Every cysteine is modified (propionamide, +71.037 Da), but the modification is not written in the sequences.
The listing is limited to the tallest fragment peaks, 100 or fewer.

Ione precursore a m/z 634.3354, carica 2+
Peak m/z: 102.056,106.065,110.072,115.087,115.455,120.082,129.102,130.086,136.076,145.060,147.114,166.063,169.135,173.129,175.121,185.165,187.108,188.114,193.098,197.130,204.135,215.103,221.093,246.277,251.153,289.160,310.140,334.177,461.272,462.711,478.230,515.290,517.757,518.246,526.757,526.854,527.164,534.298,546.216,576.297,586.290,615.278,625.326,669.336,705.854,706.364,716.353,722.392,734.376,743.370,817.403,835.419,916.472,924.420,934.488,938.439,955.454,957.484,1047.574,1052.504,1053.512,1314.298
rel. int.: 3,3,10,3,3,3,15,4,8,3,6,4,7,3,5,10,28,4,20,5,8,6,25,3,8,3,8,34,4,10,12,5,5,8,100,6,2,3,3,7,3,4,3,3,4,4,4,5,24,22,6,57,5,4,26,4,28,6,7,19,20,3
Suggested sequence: GYLVTGTDTGVGK (0.99)
Elemental formula: C55H90N14O20 | Theoretical neutral mass: 1266.6456 Da | Error: +8.4 ppm | Explained intensity: 45% | Bonds covered: 8 of 12 | Neutral mass: 1266.656 Da | Residues whose order the peaks leave open: G1-Y2, G6-T7, T9-V11
Matched peaks: y1-H2O 129.102, y1-NH3 130.086, immonium Y 136.076, y1 147.114, y2-NH3 187.108, y2-NH3 iso1 188.114, a2 193.098, y2 204.135, b2 221.093, b3 334.177, y5 461.272, y11-H2O²⁺ 515.290, b5 534.298, y6 576.297, precursor-H2O²⁺ 625.326, y8-H2O 716.353, y8 734.376, y9-H2O 817.403, y9 835.419, y10-H2O 916.472, y10 934.488, y11 1047.574

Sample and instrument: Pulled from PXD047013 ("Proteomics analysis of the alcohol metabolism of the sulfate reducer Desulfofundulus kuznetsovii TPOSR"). The sample comes from Desulfofundulus sp. TPOSR. Experimental condition: strain: TPOSR (DSM 110707); genome: GCF_011393055.1; material: cells; treatment: lactate (20 mM) as electron donor; time: mid-exponential phase. Protein cleavage by trypsin. Spectra from Orbitrap Exploris 480, fragmentation method HCD.